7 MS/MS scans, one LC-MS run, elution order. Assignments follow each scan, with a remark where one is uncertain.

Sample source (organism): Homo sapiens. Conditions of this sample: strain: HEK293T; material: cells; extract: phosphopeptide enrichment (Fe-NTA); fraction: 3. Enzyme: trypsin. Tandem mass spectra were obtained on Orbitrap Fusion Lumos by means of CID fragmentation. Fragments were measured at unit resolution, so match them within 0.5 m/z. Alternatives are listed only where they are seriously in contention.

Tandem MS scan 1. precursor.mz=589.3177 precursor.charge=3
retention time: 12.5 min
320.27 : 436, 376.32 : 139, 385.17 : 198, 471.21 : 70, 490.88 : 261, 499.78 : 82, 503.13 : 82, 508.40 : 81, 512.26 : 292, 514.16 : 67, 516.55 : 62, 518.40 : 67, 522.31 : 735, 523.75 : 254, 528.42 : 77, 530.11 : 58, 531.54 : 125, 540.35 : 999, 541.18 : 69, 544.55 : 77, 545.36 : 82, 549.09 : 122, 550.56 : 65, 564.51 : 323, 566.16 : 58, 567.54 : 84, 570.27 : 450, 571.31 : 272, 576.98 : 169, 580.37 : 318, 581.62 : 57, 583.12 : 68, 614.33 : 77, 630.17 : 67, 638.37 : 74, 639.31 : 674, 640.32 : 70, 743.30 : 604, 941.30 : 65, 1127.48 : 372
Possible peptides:
1. [TMT6plex]-QQQEPTGEPS[Dehydrated]PK[TMT6plex] | 0.85
Formula: C71[13C]8H126N18[15N]2O25 | Precursor mass error: -5.6 ppm | Protein match: High mobility group protein HMGI-C (HMGA2, P52926) | Order not shown by the fragments: Q1-Q3, P5-T6, P9-P11
Annotation: 639.31 is y4 | 743.30 is b4 | 320.27 is y4++ | 1127.48 is b8 | 564.51 is b8++ | 512.26 is y8++ | 490.88 is b7-H2O++ | 576.98 is y9++ | 376.32 is y1 | 503.13 is y8-H2O++ | 499.78 is b7++ | 614.33 is b3 | 638.37 is b10-H2O++ | 640.32 is y4 isotope | 471.21 is b6++ | 941.30 is b6

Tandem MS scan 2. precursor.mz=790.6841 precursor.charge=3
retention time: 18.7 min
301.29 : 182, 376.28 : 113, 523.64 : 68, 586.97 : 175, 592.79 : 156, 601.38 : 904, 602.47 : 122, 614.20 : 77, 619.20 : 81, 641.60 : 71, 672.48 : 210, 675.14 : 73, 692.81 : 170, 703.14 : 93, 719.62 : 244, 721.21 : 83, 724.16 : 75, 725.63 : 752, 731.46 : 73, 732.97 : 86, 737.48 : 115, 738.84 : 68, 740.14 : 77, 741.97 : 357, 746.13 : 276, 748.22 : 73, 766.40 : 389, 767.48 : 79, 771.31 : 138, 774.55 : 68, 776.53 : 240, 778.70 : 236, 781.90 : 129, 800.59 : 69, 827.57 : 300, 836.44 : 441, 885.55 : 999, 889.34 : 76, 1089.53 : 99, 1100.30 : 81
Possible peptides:
1. [TMT6plex]-S[Phospho]PGST[Phospho]PTT[Phospho]PTSSQAPQK[TMT6plex] | 0.40
2. [TMT6plex]-S[Phospho]PGS[Phospho]TPTT[Phospho]PTSSQAPQK[TMT6plex] | 0.20
3. [TMT6plex]-S[Phospho]PGST[Phospho]PT[Phospho]TPTSSQAPQK[TMT6plex] | 0.05
4. [TMT6plex]-SPGS[Phospho]T[Phospho]PTT[Phospho]PTSSQAPQK[TMT6plex] | 0.05
Same sequence; the site is what is uncertain.
Annotation, taking the likeliest candidate: 885.55 is b14++ | 601.38 is y3 | 836.44 is b14-H3PO4++ | 741.97 is b11++ | 776.53 is y12++ | 672.48 is y4 | 301.29 is y3++ | 586.97 is y9++ | 602.47 is y3 isotope | 376.28 is y1 | 721.21 is b5-H3PO4 | 1100.30 is b8-H3PO4 | 800.59 is y5

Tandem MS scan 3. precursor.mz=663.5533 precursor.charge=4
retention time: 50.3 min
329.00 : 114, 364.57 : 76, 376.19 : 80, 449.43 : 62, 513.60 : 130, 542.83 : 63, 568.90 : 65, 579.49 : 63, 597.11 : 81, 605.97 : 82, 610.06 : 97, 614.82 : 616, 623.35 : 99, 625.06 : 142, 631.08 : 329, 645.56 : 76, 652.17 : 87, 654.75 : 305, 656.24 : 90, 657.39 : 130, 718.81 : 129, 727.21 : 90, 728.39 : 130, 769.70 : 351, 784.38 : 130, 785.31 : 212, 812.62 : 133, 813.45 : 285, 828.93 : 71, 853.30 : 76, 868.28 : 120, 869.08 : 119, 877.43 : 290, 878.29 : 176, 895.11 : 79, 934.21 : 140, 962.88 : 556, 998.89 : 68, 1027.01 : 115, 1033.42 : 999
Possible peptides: not identified

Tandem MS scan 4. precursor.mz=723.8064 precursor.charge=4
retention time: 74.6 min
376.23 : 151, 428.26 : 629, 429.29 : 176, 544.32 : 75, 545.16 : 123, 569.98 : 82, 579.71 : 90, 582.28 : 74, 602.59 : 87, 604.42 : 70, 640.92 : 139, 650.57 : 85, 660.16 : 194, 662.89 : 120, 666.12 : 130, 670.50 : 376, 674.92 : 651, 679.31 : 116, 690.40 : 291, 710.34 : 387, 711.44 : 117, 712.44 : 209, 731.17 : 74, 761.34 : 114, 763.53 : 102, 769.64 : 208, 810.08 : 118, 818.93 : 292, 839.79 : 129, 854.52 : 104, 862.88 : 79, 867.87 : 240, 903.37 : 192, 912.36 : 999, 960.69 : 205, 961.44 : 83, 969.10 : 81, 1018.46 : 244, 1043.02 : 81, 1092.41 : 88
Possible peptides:
1. [TMT6plex]-VVPGQFDDADS[Phospho]S[Phospho]DS[Phospho]ENRDLK[TMT6plex] | 0.90
Formula: C106[13C]8H183N28[15N]2O51P3 | Precursor mass error: -3.6 ppm | Protein match: Serine/threonine-protein kinase RIO1 (RIOK1, Q9BRS2) | Order not shown by the fragments: V1-V2, P3-G4, D10-R17, D18-L19
Annotation: 912.36 is y13-H3PO4++ | 428.26 is b2 | 710.34 is b5 | 818.93 is y11-H3PO4++ | 1018.46 is y14++ | 867.87 is y11++ | 960.69 is y13++ or b15-H3PO4++ | 903.37 is y12++ | 429.29 is b2 isotope | 376.23 is y1 | 711.44 is b5 isotope | 679.31 is y14+++ | 761.34 is y10-H3PO4++ | 854.52 is y12-H3PO4++ | 1043.02 is y15-H3PO4++ | 544.32 is b8++ | 582.28 is b4 | 604.42 is y3

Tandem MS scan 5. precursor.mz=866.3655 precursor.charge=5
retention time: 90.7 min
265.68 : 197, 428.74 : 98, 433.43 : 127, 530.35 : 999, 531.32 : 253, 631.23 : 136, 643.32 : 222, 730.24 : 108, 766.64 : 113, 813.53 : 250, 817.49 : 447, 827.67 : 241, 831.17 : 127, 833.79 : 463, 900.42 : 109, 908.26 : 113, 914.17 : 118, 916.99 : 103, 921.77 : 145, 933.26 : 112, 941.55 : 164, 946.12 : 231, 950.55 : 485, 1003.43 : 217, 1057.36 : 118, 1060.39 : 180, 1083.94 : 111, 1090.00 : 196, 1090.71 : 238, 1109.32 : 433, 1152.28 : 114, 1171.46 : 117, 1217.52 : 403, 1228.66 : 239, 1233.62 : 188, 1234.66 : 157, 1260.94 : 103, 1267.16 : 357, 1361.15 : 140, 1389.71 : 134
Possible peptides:
1. [TMT6plex]-QLGDSSGEGPEFVEEEEEVALRS[Phospho]DS[Phospho]EGS[Phospho]DYTPGK[TMT6plex] | 0.30
2. [TMT6plex]-QLGDSSGEGPEFVEEEEEVALRSDS[Phospho]EGS[Phospho]DYT[Phospho]PGK[TMT6plex] | 0.10
3. [TMT6plex]-QLGDSSGEGPEFVEEEEEVALRS[Phospho]DS[Phospho]EGSDYT[Phospho]PGK[TMT6plex] | 0.10
4. [TMT6plex]-QLGDSSGEGPEFVEEEEEVALRS[Phospho]DSEGS[Phospho]DYT[Phospho]PGK[TMT6plex] | 0.10
Same sequence; the site is what is uncertain.
Annotation, taking the likeliest candidate: 530.35 is y3 | 817.49 is b6 | 1109.32 is y26+++ | 531.32 is y3 isotope | 643.32 is b4 | 1003.43 is b8 | 265.68 is y3++ | 1060.39 is b9 | 631.23 is y4 | 1389.71 is y21-H2O++ | 433.43 is y2 | 1171.46 is y28+++ | 1152.28 is y27+++ | 730.24 is b5

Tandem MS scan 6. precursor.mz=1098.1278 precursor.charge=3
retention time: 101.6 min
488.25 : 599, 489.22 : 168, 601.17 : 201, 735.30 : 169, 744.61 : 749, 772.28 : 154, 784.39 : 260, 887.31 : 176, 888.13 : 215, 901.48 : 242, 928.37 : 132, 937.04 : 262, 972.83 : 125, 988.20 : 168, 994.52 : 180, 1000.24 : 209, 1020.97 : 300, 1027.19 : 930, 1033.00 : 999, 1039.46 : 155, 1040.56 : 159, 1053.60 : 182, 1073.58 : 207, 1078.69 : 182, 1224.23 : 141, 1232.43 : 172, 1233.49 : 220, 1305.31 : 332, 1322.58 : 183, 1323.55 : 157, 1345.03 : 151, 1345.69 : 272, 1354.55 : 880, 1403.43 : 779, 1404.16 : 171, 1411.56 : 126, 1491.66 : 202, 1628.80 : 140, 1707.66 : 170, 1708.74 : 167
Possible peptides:
1. [TMT6plex]-LLDLS[Phospho]DSTS[Phospho]VAS[Phospho]FPSADETDGNLPESR | 0.15
2. [TMT6plex]-LLDLS[Phospho]DSTS[Phospho]VASFPS[Phospho]ADETDGNLPESR | 0.15
3. [TMT6plex]-LLDLS[Phospho]DS[Phospho]TSVAS[Phospho]FPSADETDGNLPESR | 0.10
4. [TMT6plex]-LLDLSDS[Phospho]TS[Phospho]VAS[Phospho]FPSADETDGNLPESR | 0.05
Same sequence; the site is what is uncertain.
Annotation, taking the likeliest candidate: 1354.55 is b23-H3PO4++ | 1403.43 is b23++ | 744.61 is y14++ | 488.25 is y4 | 1305.31 is y23++ | 1020.97 is y19-H3PO4++ | 937.04 is y17++ | 901.48 is y16++ | 888.13 is y17-H3PO4++ | 1491.66 is b11 | 601.17 is y5 | 1322.58 is b10-H3PO4 | 1053.60 is b7 | 887.31 is y8 | 1232.43 is y11 | 1707.66 is b13-H3PO4 | 735.30 is y14-H2O++ | 988.20 is y9 | 489.22 is y4 isotope | 1708.74 is b13-H3PO4 isotope | 1323.55 is b10-H3PO4 isotope | 1039.46 is b17-H3PO4++ | 772.28 is y7 | 928.37 is y17-NH3++ or y17-H2O++

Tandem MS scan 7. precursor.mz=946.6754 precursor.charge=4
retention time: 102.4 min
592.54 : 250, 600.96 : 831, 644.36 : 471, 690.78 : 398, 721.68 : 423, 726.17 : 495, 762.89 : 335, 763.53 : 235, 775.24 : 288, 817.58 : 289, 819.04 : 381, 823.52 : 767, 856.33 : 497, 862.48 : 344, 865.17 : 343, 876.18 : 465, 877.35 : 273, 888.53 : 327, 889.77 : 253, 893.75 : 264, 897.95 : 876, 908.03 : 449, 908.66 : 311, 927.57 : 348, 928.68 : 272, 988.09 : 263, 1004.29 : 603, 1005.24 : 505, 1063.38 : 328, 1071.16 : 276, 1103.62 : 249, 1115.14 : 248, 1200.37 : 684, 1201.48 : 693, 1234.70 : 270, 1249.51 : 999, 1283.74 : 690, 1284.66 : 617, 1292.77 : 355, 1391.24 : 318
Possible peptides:
1. [TMT6plex]-SGS[Phospho]ET[Phospho]PDGPLS[Phospho]PGK[TMT6plex]MEDISPVQTDALDSVR | 0.45
2. [TMT6plex]-S[Phospho]GSET[Phospho]PDGPLS[Phospho]PGK[TMT6plex]MEDISPVQTDALDSVR | 0.20
3. [TMT6plex]-S[Phospho]GS[Phospho]ETPDGPLS[Phospho]PGK[TMT6plex]MEDISPVQTDALDSVR | 0.05
Same sequence; the site is what is uncertain.
Annotation, taking the likeliest candidate: 1249.51 is b18++ | 1200.37 is y11 | 1004.29 is y9 | 856.33 is y21+++ or y22-H3PO4+++ | 644.36 is y12++ | 876.18 is y8 | 1292.77 is b19++ | 888.53 is y16++ | 775.24 is y7 | 877.35 is y8 isotope | 1103.62 is y10